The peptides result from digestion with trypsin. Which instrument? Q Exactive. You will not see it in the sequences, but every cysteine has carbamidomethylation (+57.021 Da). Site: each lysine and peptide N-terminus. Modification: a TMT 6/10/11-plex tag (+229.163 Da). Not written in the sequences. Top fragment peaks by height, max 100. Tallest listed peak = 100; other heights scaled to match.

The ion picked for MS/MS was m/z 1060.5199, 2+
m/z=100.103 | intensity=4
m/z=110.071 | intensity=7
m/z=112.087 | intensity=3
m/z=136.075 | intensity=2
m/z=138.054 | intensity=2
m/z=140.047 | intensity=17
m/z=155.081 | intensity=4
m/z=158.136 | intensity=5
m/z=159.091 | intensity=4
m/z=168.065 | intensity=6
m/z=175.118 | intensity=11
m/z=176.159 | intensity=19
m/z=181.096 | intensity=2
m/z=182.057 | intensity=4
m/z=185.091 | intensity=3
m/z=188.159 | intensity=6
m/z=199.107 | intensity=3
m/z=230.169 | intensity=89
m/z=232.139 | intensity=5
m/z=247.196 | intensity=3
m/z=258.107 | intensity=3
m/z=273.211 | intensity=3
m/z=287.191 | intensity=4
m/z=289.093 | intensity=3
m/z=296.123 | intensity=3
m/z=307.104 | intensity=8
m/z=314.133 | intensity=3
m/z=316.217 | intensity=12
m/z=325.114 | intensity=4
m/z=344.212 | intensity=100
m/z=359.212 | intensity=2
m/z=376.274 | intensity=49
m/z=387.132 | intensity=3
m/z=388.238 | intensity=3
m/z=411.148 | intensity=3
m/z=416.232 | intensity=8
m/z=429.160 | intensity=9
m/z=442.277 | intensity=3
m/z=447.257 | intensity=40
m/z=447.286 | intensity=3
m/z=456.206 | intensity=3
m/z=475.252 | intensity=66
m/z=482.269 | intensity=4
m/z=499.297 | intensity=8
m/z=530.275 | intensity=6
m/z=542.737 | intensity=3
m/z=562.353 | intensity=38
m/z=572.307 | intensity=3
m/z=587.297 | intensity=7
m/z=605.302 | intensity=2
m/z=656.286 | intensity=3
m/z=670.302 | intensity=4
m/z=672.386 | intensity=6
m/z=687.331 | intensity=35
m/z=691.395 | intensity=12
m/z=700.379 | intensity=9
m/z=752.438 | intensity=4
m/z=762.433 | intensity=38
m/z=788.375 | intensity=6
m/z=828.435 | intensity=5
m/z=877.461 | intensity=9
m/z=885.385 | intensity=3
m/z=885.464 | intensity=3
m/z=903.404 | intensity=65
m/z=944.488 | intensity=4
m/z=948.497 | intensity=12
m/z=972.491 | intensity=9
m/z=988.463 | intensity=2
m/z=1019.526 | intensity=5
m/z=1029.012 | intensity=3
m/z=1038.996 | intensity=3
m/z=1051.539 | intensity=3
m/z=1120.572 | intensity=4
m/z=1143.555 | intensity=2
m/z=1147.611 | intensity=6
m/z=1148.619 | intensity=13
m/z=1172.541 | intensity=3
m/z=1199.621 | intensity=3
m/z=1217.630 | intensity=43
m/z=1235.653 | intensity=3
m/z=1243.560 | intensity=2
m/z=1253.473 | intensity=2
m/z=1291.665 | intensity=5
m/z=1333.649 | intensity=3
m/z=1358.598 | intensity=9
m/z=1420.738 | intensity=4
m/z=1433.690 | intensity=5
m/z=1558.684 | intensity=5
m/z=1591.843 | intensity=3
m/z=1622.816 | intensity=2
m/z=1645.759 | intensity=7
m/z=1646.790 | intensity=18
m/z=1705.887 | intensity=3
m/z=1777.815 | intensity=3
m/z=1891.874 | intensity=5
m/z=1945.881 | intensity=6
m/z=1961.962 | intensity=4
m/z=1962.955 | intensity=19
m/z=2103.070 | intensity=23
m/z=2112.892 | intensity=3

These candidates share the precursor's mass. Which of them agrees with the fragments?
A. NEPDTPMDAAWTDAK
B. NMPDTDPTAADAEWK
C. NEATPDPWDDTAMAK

Result: B, NMPDTDPTAADAEWK.

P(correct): 0.99
What each peak is:
344.212 → b1
230.169 → tag ion
475.252 → b2
903.404 → b6
376.274 → y1
1217.630 → y9
447.257 → a2
762.433 → y4
562.353 → y2
687.331 → b4
691.395 → y3
316.217 → a1
948.497 → y6
429.160 → internal PDTD
877.461 → y5
1358.598 → b11
788.375 → b5
1433.690 → y11
1019.526 → y7
1558.684 → b13
159.091 → immonium W
670.302 → b4-NH3
1120.572 → y8
1172.541 → b9
1199.621 → y9-H2O
885.385 → b6-H2O
199.107 → internal PT
314.133 → internal PDT
296.123 → internal PDT-H2O
572.307 → b3
456.206 → internal PTAAD
258.107 → internal AAD
181.096 → internal PT-H2O